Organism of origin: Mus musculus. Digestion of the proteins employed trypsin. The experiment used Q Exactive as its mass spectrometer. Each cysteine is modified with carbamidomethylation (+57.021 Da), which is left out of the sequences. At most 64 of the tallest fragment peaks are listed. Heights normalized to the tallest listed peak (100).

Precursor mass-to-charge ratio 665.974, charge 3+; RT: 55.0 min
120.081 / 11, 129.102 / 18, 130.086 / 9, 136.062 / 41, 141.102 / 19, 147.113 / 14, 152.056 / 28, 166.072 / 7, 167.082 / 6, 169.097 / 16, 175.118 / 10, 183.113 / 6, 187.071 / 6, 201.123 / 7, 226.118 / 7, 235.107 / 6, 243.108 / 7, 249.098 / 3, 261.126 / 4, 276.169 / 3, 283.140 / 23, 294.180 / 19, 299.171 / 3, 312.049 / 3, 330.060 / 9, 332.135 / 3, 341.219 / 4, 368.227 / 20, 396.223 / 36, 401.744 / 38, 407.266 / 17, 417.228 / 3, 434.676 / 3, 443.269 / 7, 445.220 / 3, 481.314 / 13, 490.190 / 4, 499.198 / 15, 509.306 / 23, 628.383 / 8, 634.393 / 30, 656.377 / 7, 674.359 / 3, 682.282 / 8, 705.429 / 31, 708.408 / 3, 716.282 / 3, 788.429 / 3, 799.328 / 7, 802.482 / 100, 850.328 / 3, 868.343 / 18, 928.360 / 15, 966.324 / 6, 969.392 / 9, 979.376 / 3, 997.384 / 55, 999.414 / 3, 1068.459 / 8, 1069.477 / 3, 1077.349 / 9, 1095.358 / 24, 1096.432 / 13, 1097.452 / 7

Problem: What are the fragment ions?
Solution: 120.081 = imm F, 129.102 = y1-H2O, 130.086 = y1-NH3, 141.102 = int PA-CO, 147.113 = y1, 167.082 = b2-H3PO4, 169.097 = int PA, 187.071 = int GE, 226.118 = int PAG, 276.169 = y2-H2O, 283.140 = int PAGG, 294.180 = y2, 299.171 = int AGGI, 341.219 = int GGIL, 396.223 = int PAGGI, 401.744 = y8 2+, 407.266 = y3, 434.676 = b8-H3PO4 2+, 499.198 = b9-H3PO4 2+, 509.306 = int PAGGIL, 634.393 = y6, 682.282 = b6-H3PO4, 705.429 = y7, 802.482 = y8, 868.343 = b8-H3PO4, 966.324 = b8, 997.384 = b9-H3PO4, 1077.349 = b9-H2O, 1095.358 = b9

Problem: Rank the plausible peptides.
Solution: S[Phospho]PDREDGEEVPAGGILFK - secure, 99%

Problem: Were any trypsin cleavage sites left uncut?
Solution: The count is 1, after R4.

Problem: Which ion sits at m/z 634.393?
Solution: Assignment for m/z 634.393: y6, i.e. the last 6 residues (GGILFK), charge 1+.